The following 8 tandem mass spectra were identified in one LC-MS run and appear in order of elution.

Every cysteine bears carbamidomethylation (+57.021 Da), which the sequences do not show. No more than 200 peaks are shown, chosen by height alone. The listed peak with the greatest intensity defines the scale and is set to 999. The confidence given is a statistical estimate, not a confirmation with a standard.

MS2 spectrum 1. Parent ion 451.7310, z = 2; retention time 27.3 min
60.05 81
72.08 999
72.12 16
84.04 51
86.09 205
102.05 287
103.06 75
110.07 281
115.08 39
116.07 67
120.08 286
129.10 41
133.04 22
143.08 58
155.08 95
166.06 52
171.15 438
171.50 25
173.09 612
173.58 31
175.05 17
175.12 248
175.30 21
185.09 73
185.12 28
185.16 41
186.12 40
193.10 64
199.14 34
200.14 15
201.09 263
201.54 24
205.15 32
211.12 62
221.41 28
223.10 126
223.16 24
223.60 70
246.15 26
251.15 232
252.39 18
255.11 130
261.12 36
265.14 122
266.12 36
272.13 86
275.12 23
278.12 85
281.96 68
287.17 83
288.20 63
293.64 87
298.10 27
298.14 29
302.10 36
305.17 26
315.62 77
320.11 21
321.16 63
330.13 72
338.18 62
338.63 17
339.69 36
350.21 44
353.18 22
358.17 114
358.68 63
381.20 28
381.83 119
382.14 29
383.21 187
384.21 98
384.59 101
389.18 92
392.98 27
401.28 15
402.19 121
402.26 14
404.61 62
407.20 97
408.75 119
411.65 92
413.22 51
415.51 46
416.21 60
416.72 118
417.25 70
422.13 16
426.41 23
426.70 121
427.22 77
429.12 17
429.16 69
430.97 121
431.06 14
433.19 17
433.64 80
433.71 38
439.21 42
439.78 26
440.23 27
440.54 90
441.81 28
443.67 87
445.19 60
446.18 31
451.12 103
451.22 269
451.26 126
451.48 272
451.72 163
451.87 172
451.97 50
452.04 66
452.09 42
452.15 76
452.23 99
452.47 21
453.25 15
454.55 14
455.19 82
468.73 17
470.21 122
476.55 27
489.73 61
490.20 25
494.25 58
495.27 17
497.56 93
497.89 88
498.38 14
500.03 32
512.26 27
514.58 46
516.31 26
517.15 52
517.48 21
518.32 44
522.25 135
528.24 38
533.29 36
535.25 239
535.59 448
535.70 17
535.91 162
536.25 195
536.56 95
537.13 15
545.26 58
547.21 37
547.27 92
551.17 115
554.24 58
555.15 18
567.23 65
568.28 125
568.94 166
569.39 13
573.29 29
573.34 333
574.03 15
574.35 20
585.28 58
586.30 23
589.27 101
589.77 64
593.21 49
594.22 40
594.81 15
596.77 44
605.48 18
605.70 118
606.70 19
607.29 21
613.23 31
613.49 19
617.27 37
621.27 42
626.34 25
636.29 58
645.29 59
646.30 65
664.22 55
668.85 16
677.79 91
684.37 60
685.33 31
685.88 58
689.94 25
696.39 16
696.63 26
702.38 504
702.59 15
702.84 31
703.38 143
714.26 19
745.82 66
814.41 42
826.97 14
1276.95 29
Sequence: AEEGDLIR
Estimated confidence: 95%
Competing matches: n/a
Labelled peaks: 175.12 y1; 288.20 y2; 401.28 y3; 516.31 y4; 573.34 y5; 287.17 y5^2; 702.38 y6; 416.21 y7^2; 201.09 b2; 330.13 b3; 684.37 y6-18; 407.20 y7-18^2; 173.09 a2; 302.10 internal EGD; 84.04 imm(E-18); 86.09 imm(L/I); 102.05 imm(E); 103.06 imm(E) 13C; 574.35 y5 13C; 703.38 y6 13C

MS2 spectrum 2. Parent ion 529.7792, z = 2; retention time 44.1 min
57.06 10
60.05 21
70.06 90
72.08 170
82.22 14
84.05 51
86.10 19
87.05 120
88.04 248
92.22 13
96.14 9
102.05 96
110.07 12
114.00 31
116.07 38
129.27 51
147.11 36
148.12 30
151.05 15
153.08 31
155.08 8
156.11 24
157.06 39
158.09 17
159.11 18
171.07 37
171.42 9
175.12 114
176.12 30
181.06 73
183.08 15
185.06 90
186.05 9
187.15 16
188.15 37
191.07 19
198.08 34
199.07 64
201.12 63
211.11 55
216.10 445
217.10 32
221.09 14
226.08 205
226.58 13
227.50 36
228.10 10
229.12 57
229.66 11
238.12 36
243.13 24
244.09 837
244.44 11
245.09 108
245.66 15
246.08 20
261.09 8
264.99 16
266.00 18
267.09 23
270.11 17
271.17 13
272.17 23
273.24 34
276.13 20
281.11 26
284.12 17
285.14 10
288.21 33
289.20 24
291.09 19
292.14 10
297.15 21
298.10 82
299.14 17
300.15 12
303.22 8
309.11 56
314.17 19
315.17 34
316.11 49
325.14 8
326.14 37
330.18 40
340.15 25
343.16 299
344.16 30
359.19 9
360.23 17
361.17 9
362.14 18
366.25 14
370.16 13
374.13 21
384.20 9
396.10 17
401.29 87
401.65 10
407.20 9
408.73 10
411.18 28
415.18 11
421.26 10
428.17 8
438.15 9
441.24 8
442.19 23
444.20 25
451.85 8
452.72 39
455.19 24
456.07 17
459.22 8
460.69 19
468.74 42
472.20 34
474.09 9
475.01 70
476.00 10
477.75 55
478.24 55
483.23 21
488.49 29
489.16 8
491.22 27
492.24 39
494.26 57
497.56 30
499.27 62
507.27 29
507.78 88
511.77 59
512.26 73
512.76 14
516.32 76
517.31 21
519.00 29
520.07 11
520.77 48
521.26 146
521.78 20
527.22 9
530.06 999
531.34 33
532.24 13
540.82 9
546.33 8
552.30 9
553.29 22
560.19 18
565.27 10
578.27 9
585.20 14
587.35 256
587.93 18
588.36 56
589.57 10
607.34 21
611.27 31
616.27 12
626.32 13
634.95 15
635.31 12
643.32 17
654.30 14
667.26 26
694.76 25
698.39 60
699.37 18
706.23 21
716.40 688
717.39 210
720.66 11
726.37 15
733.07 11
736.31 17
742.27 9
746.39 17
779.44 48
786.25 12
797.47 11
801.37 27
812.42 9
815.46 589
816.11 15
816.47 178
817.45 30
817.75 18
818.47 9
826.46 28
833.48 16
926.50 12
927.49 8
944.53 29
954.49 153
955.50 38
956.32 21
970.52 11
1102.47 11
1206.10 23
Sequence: NEVEADLIR
Estimated confidence: 99%
Competing matches: n/a
Labelled peaks: 401.29 y3; 516.32 y4; 587.35 y5; 716.40 y6; 815.46 y7; 244.09 b2; 343.16 b3; 472.20 b4; 158.09 y1-17; 271.17 y2-17; 698.39 y6-18; 699.37 y6-17; 926.50 y8-18; 927.49 y8-17; 226.08 b2-18; 326.14 b3-17; 87.05 a1; 216.10 a2; 315.17 a3; 520.77 parent-18^2; 521.26 parent-17^2; 201.12 internal EV-28; 211.11 internal EV-18; 229.12 internal EV; 300.15 internal VEA; 415.18 internal VEAD; 72.08 imm(V); 84.05 imm(E-18); 86.10 imm(L/I); 88.04 imm(D); 102.05 imm(E); 217.10 a2 13C; 816.47 y7 13C

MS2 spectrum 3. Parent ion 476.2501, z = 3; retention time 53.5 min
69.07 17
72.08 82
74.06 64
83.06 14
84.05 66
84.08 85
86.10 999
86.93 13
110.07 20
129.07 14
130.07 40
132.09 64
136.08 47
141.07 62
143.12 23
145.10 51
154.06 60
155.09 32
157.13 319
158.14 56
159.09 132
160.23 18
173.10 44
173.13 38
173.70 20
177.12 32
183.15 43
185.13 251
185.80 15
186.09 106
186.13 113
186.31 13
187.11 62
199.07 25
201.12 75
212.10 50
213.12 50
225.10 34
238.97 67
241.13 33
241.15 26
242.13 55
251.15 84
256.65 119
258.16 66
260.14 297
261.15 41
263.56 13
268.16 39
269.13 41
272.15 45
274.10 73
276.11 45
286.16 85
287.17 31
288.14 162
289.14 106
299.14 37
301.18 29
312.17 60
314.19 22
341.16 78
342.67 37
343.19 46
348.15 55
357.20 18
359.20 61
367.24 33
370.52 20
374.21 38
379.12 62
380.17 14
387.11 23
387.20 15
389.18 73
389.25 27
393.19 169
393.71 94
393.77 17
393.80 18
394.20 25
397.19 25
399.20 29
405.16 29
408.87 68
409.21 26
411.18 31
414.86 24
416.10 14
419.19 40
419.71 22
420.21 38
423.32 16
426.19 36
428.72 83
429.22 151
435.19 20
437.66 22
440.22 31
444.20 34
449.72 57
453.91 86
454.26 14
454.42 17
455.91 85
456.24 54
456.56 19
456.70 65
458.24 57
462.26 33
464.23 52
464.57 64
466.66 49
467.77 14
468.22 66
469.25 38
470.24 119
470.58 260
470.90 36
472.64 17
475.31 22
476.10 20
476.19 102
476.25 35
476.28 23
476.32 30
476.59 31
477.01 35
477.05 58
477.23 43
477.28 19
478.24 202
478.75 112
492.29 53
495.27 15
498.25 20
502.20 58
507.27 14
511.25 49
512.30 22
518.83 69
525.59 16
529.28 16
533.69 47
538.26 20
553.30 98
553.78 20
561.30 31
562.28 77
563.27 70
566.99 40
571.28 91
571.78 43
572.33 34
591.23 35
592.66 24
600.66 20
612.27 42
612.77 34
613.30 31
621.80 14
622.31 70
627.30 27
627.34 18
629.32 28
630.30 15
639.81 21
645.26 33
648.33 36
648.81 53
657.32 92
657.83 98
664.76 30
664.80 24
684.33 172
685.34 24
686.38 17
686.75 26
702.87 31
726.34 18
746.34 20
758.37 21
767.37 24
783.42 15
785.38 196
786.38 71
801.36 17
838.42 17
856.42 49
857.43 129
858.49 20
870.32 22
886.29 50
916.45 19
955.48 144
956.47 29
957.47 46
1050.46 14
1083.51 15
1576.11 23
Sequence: LATWVATGDLSHR
Estimated confidence: 90%
Competing matches: n/a
Labelled peaks: 312.17 y2; 399.20 y3; 256.65 y4^2; 627.30 y5; 684.33 y6; 342.67 y6^2; 785.38 y7; 393.19 y7^2; 856.42 y8; 428.72 y8^2; 955.48 y9; 478.24 y9^2; 571.28 y10^2; 621.80 y11^2; 657.32 y12^2; 185.13 b2; 495.27 y4-17; 767.37 y7-18; 838.42 y8-18; 419.71 y8-18^2; 469.25 y9-18^2; 562.28 y10-18^2; 613.30 y11-17^2; 648.33 y12-18^2; 648.81 y12-17^2; 268.16 b3-18; 553.30 b5-18; 157.13 a2; 470.24 parent-18^3; 470.58 parent-17^3; 476.25 parent^3; 201.12 internal LS; 225.10 internal SH; 274.10 internal TGD; 458.24 internal ATWV; 72.08 imm(V); 86.10 imm(L/I); 110.07 imm(H); 159.09 imm(W); 158.14 a2 13C; 478.75 y9^2 13C; 657.83 y12^2 13C; 786.38 y7 13C; 956.47 y9 13C

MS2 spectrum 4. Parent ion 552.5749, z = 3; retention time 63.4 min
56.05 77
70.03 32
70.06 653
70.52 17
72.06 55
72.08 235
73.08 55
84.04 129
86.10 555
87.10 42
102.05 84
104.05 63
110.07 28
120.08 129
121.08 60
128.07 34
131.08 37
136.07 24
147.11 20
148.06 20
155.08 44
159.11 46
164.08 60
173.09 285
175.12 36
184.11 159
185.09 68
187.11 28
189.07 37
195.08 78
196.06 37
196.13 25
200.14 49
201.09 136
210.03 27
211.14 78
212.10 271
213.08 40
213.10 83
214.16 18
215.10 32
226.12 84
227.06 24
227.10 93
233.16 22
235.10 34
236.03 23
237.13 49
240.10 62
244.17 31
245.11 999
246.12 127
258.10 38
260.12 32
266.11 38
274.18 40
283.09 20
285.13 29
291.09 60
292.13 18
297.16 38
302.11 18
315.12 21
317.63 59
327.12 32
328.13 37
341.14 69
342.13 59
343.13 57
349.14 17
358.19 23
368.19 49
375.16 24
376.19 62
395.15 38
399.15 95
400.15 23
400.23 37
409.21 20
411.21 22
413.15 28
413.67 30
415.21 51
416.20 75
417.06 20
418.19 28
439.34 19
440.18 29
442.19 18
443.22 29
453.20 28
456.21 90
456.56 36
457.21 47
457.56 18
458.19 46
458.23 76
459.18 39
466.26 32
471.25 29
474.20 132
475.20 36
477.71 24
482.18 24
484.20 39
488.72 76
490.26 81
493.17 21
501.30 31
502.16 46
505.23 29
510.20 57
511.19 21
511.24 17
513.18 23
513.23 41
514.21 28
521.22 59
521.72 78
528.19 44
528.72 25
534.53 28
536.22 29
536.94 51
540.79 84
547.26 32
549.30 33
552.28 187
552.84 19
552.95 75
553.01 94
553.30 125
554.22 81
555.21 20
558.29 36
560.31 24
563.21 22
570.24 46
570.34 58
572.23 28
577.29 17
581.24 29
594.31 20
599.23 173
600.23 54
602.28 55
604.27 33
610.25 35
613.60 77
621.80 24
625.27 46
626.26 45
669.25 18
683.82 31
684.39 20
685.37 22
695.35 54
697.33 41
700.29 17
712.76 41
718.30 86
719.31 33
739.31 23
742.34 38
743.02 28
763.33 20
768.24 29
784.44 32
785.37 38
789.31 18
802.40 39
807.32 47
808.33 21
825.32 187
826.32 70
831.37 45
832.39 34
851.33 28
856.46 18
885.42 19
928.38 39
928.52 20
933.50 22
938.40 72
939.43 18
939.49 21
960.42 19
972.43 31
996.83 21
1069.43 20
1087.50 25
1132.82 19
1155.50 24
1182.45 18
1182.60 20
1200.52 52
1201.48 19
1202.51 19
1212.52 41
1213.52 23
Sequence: AEGPEDPEIFDPNPE
Estimated confidence: 99%
Competing matches: n/a
Labelled peaks: 148.06 y1; 245.11 y2; 456.21 y4; 718.30 y6; 831.37 y7; 960.42 y8; 201.09 b2; 258.10 b3; 484.20 b5; 599.23 b6; 825.32 b8; 938.40 b9; 1200.52 b11; 227.10 y2-18; 342.13 y3-17; 700.29 y6-18; 1155.50 y10-17; 240.10 b3-18; 807.32 b8-18; 173.09 a2; 184.11 internal PN-28; 185.09 internal DP-28; 212.10 internal PN; 213.08 internal DP; 399.15 internal GPED; 474.20 internal FDPN; 602.28 internal PEIFD; 70.06 imm(P); 84.04 imm(E-18); 86.10 imm(L/I); 102.05 imm(E); 120.08 imm(F); 87.10 imm(L/I) 13C; 213.10 internal PN 13C; 246.12 y2 13C; 400.15 internal GPED 13C; 475.20 internal FDPN 13C; 808.33 b8-18 13C; 826.32 b8 13C

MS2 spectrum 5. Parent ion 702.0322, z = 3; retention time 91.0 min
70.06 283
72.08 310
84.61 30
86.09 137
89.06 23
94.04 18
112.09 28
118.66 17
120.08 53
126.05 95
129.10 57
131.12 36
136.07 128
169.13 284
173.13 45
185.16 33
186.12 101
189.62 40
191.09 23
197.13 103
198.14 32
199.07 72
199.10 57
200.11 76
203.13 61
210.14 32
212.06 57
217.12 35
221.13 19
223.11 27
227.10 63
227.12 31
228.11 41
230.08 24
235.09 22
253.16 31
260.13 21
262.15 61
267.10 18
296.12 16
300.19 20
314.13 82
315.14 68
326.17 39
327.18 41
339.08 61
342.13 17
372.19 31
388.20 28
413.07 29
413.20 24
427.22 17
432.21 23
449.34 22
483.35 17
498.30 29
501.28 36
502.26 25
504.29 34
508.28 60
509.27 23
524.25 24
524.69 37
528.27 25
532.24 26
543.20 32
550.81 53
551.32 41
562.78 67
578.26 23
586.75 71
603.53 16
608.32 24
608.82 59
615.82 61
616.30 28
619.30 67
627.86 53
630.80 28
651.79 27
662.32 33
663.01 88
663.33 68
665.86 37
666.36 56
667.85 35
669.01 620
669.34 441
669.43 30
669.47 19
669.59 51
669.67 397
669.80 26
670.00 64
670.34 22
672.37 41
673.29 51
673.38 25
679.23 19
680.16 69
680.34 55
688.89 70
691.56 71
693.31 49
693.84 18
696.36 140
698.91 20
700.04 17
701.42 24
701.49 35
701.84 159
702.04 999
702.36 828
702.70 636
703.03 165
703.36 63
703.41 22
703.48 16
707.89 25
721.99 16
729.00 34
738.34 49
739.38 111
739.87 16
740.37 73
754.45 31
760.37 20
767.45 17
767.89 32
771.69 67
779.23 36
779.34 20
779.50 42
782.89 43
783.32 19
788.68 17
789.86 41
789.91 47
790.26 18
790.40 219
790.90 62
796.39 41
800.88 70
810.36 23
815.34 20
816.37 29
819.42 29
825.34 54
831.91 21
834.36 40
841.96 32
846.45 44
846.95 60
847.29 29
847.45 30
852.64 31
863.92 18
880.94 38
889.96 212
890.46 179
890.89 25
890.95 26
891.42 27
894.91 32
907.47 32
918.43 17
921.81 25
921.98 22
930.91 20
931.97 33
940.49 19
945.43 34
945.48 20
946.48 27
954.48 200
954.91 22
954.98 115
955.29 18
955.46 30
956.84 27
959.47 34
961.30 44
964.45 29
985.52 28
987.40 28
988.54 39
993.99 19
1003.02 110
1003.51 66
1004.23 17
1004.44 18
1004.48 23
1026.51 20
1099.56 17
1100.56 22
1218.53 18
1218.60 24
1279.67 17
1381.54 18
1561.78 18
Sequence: VPESLTFDDVLLRPMESR
Estimated confidence: 99%
Competing matches: n/a
Labelled peaks: 262.15 y2; 619.30 y5; 388.20 y6^2; 501.28 y8^2; 550.81 y9^2; 608.32 y10^2; 739.38 y12^2; 789.91 y13^2; 846.45 y14^2; 889.96 y15^2; 954.48 y16^2; 1003.02 y17^2; 669.01 y17^3; 197.13 b2; 326.17 b3; 413.20 b4; 1004.44 b9; 921.98 b16^2; 1561.78 y13-17; 880.94 y15-18^2; 945.48 y16-18^2; 993.99 y17-18^2; 508.28 b5-18; 169.13 a2; 696.36 parent-17^3; 702.04 parent^3; 314.13 internal PES; 427.22 internal PESL; 70.06 imm(P); 72.08 imm(V); 86.09 imm(L/I); 112.09 imm(R-17); 120.08 imm(F); 551.32 y9^2 13C; 702.36 parent^3 13C; 702.70 parent^3 13C2; 703.03 parent^3 13C3; 890.46 y15^2 13C; 954.98 y16^2 13C; 1003.51 y17^2 13C

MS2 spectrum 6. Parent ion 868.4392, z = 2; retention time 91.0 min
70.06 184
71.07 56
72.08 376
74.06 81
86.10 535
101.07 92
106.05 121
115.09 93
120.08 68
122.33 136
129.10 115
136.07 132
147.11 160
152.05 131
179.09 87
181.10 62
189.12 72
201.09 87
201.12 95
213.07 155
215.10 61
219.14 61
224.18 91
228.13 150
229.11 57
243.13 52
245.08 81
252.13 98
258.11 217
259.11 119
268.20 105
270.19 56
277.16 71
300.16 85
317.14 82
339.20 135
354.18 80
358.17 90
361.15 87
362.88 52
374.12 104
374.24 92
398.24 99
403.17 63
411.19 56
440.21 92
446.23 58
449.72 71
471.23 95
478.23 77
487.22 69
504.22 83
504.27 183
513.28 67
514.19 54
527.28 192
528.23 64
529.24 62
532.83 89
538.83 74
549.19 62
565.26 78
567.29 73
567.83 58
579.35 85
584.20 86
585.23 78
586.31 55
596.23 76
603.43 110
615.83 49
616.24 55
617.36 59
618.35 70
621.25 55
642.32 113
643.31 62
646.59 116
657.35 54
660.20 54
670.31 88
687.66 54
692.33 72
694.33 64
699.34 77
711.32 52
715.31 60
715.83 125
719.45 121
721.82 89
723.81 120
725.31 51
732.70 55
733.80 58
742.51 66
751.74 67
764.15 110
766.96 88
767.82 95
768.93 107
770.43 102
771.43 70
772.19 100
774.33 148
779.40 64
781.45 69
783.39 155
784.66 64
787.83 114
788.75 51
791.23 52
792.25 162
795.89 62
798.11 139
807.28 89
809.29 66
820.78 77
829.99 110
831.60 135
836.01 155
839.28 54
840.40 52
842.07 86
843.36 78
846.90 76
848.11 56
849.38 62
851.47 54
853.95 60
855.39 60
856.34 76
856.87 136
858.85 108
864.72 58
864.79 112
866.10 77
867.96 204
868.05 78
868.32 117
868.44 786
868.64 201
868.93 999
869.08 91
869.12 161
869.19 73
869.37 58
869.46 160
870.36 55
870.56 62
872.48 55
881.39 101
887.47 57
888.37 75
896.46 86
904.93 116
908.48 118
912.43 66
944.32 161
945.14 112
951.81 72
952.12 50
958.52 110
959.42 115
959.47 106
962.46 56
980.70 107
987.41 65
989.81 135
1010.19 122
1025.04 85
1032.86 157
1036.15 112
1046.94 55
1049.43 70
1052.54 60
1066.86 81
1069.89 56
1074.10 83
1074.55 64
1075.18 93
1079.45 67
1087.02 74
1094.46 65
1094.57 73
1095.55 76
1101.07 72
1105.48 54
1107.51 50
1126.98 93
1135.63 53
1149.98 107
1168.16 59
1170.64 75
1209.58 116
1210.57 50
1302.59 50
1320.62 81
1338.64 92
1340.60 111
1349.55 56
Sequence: IGVQEDWGAYIEDLK
Estimated confidence: 90%
Competing matches: n/a
Labelled peaks: 504.27 y4; 617.36 y5; 851.47 y7; 908.48 y8; 1094.57 y9; 1209.58 y10; 1338.64 y11; 783.39 y13^2; 270.19 b3; 398.24 b4; 527.28 b5; 642.32 b6; 446.23 y8-17^2; 1320.62 y11-18; 868.44 parent^2; 72.08 imm(V); 86.10 imm(L/I); 101.07 imm(Q); 136.07 imm(Y); 868.93 parent^2 13C; 1210.57 y10 13C

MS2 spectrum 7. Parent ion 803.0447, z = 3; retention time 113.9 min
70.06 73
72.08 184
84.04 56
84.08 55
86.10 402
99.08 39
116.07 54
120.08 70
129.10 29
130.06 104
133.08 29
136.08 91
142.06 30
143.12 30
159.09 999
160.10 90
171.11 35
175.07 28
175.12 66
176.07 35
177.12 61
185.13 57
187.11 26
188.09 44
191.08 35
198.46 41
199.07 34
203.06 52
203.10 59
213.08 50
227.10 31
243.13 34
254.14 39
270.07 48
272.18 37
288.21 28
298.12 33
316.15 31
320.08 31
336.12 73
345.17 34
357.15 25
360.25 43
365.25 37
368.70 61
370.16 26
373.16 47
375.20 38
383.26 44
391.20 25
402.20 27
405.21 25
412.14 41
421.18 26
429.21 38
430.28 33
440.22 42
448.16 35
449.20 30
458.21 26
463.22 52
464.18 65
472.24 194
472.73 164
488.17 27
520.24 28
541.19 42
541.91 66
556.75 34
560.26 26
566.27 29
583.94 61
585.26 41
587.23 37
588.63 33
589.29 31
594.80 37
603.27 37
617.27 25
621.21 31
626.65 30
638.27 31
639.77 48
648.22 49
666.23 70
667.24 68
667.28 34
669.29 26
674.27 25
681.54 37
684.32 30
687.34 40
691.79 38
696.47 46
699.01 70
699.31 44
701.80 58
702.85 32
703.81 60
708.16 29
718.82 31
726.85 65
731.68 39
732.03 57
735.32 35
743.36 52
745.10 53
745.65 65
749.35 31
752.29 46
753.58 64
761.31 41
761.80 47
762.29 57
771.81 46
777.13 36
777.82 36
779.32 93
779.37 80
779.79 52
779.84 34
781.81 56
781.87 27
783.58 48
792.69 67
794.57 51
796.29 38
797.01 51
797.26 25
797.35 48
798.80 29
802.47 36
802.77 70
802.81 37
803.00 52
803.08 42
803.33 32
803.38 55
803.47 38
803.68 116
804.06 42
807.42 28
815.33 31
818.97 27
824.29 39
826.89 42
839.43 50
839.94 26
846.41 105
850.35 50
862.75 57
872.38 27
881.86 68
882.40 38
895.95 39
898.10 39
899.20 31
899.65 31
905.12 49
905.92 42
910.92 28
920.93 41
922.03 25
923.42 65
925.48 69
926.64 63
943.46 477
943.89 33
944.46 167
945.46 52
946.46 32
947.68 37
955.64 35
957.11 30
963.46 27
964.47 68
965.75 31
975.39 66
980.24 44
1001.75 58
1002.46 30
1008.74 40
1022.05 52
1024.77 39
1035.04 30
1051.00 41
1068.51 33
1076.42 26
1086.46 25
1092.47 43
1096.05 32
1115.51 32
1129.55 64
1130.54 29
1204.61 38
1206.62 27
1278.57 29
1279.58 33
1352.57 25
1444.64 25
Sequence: SDQDGYIAIEWWPDDWAAIR
Estimated confidence: 90%
Competing matches: n/a
Labelled peaks: 175.12 y1; 288.21 y2; 430.28 y4; 846.41 y7; 943.46 y8; 472.24 y8^2; 1129.55 y9; 1444.64 y11; 779.37 y12^2; 203.06 b2; 666.23 b6; 779.32 b7; 850.35 b8; 1092.47 b10; 1278.57 b11; 463.22 y8-18^2; 556.75 y9-17^2; 648.22 b6-18; 761.31 b7-18; 762.29 b7-17; 175.07 a2; 797.35 parent-17^3; 185.13 internal IA; 213.08 internal PD; 336.12 internal DGY; 345.17 internal WW-28; 373.16 internal WW; 405.21 internal GYIA; 429.21 internal IEW; 449.20 internal DGYI; 464.18 internal QDGY; 488.17 internal DDWA; 70.06 imm(P); 86.10 imm(L/I); 136.08 imm(Y); 159.09 imm(W); 160.10 imm(W) 13C; 944.46 y8 13C; 945.46 y8 13C2; 946.46 y8 13C3; 1279.58 b11 13C

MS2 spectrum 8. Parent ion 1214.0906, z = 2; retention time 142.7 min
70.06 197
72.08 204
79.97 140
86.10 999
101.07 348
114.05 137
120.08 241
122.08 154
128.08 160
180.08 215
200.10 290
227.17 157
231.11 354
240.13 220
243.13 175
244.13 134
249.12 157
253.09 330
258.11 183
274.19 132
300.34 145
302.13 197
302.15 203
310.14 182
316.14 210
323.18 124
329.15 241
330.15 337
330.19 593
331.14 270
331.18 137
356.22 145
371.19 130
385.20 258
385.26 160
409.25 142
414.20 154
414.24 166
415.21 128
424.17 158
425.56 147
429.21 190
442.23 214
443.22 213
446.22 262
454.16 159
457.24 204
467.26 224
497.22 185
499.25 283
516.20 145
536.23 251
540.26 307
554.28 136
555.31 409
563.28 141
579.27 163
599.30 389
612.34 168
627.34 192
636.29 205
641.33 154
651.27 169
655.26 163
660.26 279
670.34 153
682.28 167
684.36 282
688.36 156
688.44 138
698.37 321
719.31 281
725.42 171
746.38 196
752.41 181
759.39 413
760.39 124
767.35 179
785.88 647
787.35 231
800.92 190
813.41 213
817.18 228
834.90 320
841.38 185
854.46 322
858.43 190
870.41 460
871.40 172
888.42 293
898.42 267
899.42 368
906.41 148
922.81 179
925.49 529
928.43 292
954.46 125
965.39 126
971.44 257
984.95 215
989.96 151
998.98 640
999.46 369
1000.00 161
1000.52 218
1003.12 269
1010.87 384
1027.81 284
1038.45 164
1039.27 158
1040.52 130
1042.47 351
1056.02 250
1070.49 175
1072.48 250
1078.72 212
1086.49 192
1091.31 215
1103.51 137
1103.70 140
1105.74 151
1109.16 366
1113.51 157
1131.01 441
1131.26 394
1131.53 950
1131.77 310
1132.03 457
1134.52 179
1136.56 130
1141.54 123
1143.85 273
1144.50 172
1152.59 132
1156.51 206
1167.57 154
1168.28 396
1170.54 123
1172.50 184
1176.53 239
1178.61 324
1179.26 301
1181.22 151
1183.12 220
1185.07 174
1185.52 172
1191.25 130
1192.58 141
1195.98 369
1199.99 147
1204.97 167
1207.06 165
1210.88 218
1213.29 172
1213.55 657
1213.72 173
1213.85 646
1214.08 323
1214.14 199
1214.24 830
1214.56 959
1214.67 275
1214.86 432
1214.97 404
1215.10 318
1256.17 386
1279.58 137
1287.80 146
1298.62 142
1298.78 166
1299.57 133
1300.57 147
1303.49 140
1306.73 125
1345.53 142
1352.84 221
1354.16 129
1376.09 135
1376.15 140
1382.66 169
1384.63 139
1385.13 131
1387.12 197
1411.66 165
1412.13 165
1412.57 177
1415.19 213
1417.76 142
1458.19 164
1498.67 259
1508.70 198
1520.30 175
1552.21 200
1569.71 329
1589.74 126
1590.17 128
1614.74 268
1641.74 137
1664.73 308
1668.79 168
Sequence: LGADELVDADADELAAVAQELLEG
Estimated confidence: 90%
Competing matches: n/a
Labelled peaks: 759.39 y7; 1000.52 y10; 599.30 b6; 698.37 b7; 813.41 b8; 999.46 b10; 1070.49 b11; 1185.52 b12; 1498.67 b15; 1569.71 b16; 1668.79 b17; 670.34 y6-18; 72.08 imm(V); 86.10 imm(L/I); 101.07 imm(Q); 760.39 y7 13C

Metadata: The sample was taken from Haloferax mediterranei ATCC 33500. The study characterises the membrane proteome of the haloarchaeon Haloferax mediterranei grown anaerobically with nitrate (denitrifying conditions). Membranes were solubilised with Triton X-100 into micelles, which were enriched for denitrification enzymes by two anion-exchange chromatography steps, and the crude extract and eluates were analysed by LC-MS/MS. Sample conditions: strain: R-4 (ATCC 33500); material: membrane fraction (detergent micelles); genotype: wild type; treatment: anaerobic with 50 mM nitrate (denitrifying); time: 6 days anaerobic incubation; medium: 20% salt water with 0.5% yeast extract; extract: Triton X-100 solubilised membrane proteins; method: reversed-phase peptide LC, positive ESI QTOF, Auto MS/MS. Digest: trypsin. Fragmentation technique: CID.